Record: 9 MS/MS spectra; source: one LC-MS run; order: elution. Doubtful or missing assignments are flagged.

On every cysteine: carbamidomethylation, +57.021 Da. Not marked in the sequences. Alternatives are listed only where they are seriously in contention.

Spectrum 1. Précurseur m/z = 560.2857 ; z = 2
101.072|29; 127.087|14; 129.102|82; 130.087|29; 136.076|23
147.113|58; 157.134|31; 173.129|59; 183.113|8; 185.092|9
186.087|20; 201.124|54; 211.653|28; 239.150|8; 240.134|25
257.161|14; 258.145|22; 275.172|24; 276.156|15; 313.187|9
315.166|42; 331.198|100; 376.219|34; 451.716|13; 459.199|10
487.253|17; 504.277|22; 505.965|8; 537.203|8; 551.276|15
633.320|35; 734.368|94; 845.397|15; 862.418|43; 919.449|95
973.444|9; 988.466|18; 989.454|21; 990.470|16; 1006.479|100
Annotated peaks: 147.113 -> y1, 275.172 -> y2, 376.219 -> y3, 504.277 -> y4, 633.320 -> y5, 734.368 -> y6, 862.418 -> y7, 919.449 -> y8, 1006.479 -> y9, 201.124 -> b2, 258.145 -> b3, 487.253 -> b5, 845.397 -> b8, 129.102 -> y1-H2O, 130.087 -> y1-NH3, 257.161 -> y2-H2O, 451.716 -> y8-NH3++, 988.466 -> y9-H2O, 989.454 -> y9-NH3, 183.113 -> b2-H2O, 240.134 -> b3-H2O, 173.129 -> a2, 551.276 -> prec-H2O++, 186.087 -> internal GQ, 101.072 -> Q immonium
Peptide call: LSGQTEQTQK
Estimated confidence: confident
Chemical formula: C45H78N14O19; Bond coverage: 9 of 9; Protein's organism: Homo sapiens

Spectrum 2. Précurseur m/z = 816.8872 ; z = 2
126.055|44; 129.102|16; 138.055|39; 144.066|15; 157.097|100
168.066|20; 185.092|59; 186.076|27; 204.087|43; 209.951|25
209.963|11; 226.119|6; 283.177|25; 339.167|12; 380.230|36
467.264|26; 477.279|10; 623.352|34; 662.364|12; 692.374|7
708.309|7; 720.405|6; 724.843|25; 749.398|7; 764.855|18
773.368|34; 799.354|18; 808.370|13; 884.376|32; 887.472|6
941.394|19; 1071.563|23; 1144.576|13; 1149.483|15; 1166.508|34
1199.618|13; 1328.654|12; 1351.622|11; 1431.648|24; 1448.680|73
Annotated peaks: 884.376 -> y8, 941.394 -> y9, 1166.508 -> y11, 1351.622 -> y13, 1448.680 -> y14, 724.843 -> y14++, 773.368 -> y15++, 185.092 -> b2, 339.167 -> b4, 467.264 -> b5, 692.374 -> b7, 749.398 -> b8, 1071.563 -> b11, 1199.618 -> b12, 1328.654 -> b13, 1149.483 -> y11-NH3, 1431.648 -> y14-NH3, 764.855 -> y15-NH3++, 157.097 -> a2, 808.370 -> prec-NH3++, 226.119 -> internal PQ, 283.177 -> internal PGK, 380.230 -> internal PPGK, 477.279 -> internal PPGKP
Peptide call: SPPGKPQGPPQQEGNN(deam)
Estimated confidence: possible
Lower-ranked matches: SPPGKPQGPPQQEGN(deam)N [possible]
Positional isomers that this scan does not fully resolve.

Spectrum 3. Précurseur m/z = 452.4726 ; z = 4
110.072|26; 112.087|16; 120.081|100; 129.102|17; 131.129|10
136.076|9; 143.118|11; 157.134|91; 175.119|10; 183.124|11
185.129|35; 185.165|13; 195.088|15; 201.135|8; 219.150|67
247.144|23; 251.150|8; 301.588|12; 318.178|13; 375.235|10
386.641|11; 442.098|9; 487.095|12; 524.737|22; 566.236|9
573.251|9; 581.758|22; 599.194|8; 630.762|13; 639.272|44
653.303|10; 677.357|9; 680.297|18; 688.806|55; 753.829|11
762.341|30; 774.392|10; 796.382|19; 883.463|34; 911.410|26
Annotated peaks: 796.382 -> y8, 911.410 -> y9, 524.737 -> y10++, 581.758 -> y11++, 639.272 -> y12++, 688.806 -> y13++, 762.341 -> y14++, 185.129 -> b2, 573.251 -> y11-NH3++, 630.762 -> y12-NH3++, 680.297 -> y13-NH3++, 753.829 -> y14-NH3++, 157.134 -> a2, 195.088 -> internal GH, 219.150 -> internal VF-CO, 247.144 -> internal VF, 110.072 -> H immonium, 112.087 -> R-NH3 immonium, 120.081 -> F immonium
Peptide call: ALVFVDNHDNQRGHGAG
Estimated confidence: confident
Chemical formula: C76H115N27O25; Bond coverage: 8 of 16

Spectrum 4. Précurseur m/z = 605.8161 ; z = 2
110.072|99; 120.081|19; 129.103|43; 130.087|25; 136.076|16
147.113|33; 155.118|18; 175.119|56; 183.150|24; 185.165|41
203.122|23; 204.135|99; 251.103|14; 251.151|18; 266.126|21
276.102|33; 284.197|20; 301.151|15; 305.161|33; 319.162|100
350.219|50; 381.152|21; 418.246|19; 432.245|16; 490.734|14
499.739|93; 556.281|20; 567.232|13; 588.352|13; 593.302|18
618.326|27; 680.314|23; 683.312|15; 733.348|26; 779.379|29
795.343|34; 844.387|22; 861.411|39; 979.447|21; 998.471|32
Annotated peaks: 147.113 -> y1, 204.135 -> y2, 319.162 -> y3, 432.245 -> y4, 618.326 -> y5, 733.348 -> y6, 861.411 -> y7, 998.471 -> y8, 499.739 -> y8++, 556.281 -> y9++, 350.219 -> b3, 593.302 -> b5, 779.379 -> b6, 129.103 -> y1-H2O, 130.087 -> y1-NH3, 301.151 -> y5-NH3++, 844.387 -> y7-NH3, 490.734 -> y8-H2O++, 185.165 -> a2, 251.151 -> internal LH, 266.126 -> internal HQ, 381.152 -> internal HQD, 567.232 -> internal HQDW, 110.072 -> H immonium
Peptide call: VLHQDWLN(deam)GK
Estimated confidence: confident
Chemical formula: C55H83N15O16; Bond coverage: 9 of 9

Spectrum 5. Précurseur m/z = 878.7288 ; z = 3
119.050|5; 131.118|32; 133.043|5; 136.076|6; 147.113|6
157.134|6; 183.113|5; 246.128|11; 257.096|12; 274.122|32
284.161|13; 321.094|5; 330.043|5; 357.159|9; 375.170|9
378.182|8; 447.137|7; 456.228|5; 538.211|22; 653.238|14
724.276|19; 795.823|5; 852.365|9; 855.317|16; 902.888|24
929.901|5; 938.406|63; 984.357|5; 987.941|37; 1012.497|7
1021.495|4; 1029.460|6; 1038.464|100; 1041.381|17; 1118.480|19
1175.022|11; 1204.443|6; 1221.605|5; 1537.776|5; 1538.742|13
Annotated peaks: 147.113 -> y1, 378.182 -> y3, 538.211 -> y4, 653.238 -> y5, 724.276 -> y6, 855.317 -> y7, 984.357 -> y8, 1041.381 -> y9, 1204.443 -> y10, 795.823 -> y13++, 852.365 -> y14++, 902.888 -> y15++, 938.406 -> y16++, 987.941 -> y17++, 1038.464 -> y18++, 1118.480 -> y19++, 1175.022 -> y20++, 929.901 -> y16-NH3++, 1029.460 -> y18-H2O++, 246.128 -> internal LC-CO, 274.122 -> internal LC, 357.159 -> internal LCT-H2O, 375.170 -> internal LCT, 133.043 -> C(cam) immonium, 136.076 -> Y immonium
Peptide call: (ac)-DKLCTVATLRETYGEMADCCAK
Estimated confidence: probable
Chemical formula: C107H176N30O39S4; Bond coverage: 17 of 21; Protein's organism: Homo sapiens

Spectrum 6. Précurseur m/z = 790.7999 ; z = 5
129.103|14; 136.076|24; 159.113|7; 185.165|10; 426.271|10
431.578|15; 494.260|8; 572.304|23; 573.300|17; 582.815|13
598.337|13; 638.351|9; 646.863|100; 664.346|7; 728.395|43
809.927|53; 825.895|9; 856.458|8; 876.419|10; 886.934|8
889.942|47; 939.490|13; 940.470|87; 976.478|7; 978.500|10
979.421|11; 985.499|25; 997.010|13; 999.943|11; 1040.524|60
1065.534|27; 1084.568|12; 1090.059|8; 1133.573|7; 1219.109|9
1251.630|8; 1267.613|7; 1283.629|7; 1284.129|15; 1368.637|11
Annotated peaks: 598.337 -> y10++, 646.863 -> y11++, 431.578 -> y11+++, 728.395 -> y12++, 809.927 -> y13++, 889.942 -> y14++, 940.470 -> y15++, 997.010 -> y16++, 1040.524 -> y17++, 1090.059 -> y18++, 1133.573 -> y19++, 1219.109 -> y21++, 1283.629 -> y22++, 426.271 -> b4, 856.458 -> b8, 985.499 -> b9, 1084.568 -> b10, 129.103 -> y1-H2O, 638.351 -> y11-NH3++, 136.076 -> Y immonium, 1284.129 -> y22++ iso1
Peptide call: KSPIFGPEEVNSVEGNSVSITCYYPPTSVNRHTRK
Estimated confidence: probable
Chemical formula: C172H269N49O56S; Bond coverage: 16 of 34; Protein's organism: Homo sapiens

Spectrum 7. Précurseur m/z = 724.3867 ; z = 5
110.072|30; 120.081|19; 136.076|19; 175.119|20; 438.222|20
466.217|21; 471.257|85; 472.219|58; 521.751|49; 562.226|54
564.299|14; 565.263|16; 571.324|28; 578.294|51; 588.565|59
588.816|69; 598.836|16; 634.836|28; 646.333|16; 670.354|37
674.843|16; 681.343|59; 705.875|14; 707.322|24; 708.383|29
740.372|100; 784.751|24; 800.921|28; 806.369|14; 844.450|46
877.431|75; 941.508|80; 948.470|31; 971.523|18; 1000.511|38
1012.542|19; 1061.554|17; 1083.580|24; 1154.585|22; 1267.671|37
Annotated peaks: 175.119 -> y1, 844.450 -> y7, 941.508 -> y8, 471.257 -> y8++, 1012.542 -> y9, 1083.580 -> y10, 598.836 -> y11++, 971.523 -> y18++, 565.263 -> b6, 1000.511 -> b11, 1154.585 -> b13, 1267.671 -> b14, 110.072 -> H immonium
Peptide call: PDAPPSPPLGAPGLPPAGSPPDSHVLLAAPPGHQLHR
Estimated confidence: probable
Chemical formula: C164H253N47O46; Bond coverage: 11 of 36; Protein's organism: Homo sapiens

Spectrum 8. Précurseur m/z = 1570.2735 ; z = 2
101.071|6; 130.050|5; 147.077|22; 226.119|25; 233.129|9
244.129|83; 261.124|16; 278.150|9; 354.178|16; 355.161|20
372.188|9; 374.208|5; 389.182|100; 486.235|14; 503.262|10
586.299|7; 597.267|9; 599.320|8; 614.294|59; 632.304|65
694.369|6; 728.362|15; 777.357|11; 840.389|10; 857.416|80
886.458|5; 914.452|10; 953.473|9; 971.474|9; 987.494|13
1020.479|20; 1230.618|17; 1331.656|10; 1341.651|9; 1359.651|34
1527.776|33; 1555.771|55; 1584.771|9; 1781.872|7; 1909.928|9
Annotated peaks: 147.077 -> y1, 244.129 -> y2, 372.188 -> y3, 632.304 -> y5, 857.416 -> y7, 1020.479 -> y8, 1230.618 -> y10, 1584.771 -> y13, 694.369 -> b6, 914.452 -> b8, 971.474 -> b9, 1359.651 -> b12, 1555.771 -> b14, 1781.872 -> b16, 1909.928 -> b17, 130.050 -> y1-NH3, 226.119 -> y2-H2O, 354.178 -> y3-H2O, 355.161 -> y3-NH3, 840.389 -> y7-NH3, 953.473 -> b9-H2O, 1341.651 -> b12-H2O, 886.458 -> a8, 1331.656 -> a12, 1527.776 -> a14, 233.129 -> internal PY-CO, 261.124 -> internal PY, 374.208 -> internal PLY, 389.182 -> internal PYQ, 486.235 -> internal PYQP, 599.320 -> internal PLYPQ, 614.294 -> internal PQPYQ, 728.362 -> internal PEQPLY, 101.071 -> Q immonium
Peptide call: IGRFGYGYGPYQPVPEQPLYPQPYQPQ
Estimated confidence: confident
Chemical formula: C150H207N35O40; Bond coverage: 13 of 26; Protein's organism: Homo sapiens

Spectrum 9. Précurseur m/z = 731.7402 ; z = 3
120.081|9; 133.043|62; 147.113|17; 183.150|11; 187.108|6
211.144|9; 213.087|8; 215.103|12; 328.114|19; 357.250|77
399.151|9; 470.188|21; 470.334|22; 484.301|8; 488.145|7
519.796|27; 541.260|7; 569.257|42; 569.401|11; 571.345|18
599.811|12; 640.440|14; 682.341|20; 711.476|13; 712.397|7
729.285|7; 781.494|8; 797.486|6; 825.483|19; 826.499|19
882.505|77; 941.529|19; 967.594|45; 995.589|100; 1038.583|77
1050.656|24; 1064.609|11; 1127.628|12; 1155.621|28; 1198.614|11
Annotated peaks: 147.113 -> y1, 357.250 -> y3, 470.334 -> y4, 569.401 -> y5, 640.440 -> y6, 711.476 -> y7, 826.499 -> y8, 941.529 -> y9, 1038.583 -> y10, 519.796 -> y10++, 1198.614 -> y11, 599.811 -> y11++, 215.103 -> b2, 712.397 -> b6, 825.483 -> b7, 882.505 -> b8, 995.589 -> b9, 1155.621 -> b10, 187.108 -> a2, 797.486 -> a7, 967.594 -> a9, 1127.628 -> a10, 183.150 -> internal IP-CO, 211.144 -> internal IP, 213.087 -> internal PD, 328.114 -> internal PDD, 399.151 -> internal PDDA, 470.188 -> internal PDDAA, 488.145 -> internal CPDD, 569.257 -> internal PDDAAV, 133.043 -> C(cam) immonium
Peptide call: VDVIRELGICPDDAAVIPIK
Estimated confidence: confident
Chemical formula: C97H165N25O30S; Bond coverage: 14 of 19; Protein's organism: Homo sapiens

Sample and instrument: Derived from Homo sapiens. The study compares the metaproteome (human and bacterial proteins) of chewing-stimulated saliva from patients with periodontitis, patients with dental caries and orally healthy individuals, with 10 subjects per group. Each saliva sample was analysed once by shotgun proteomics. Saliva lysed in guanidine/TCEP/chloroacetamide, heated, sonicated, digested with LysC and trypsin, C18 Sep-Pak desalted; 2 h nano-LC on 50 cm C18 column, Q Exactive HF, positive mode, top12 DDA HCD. Sample conditions: material: stimulated saliva; extract: LysC and trypsin digest; method: nano-LC C18 reversed phase, Q Exactive HF, top12 DDA HCD. The data were collected using HCD fragmentation.